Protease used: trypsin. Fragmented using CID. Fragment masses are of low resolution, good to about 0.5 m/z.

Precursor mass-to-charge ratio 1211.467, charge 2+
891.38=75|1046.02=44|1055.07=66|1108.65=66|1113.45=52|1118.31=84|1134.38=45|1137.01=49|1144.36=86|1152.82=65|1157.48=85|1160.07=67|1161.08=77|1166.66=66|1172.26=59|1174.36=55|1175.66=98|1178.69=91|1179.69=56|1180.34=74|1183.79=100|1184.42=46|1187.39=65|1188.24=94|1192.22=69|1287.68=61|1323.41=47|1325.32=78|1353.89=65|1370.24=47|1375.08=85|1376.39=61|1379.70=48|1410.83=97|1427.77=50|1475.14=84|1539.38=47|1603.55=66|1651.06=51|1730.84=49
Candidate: DDLADYGGYEGGYVQDYEDFM - low, 60%; or other - low, 40%
Measured neutral mass: 2420.919 Da
Annotation: 1323.41 y11, 1376.39 b13, 1603.55 b15 +VQ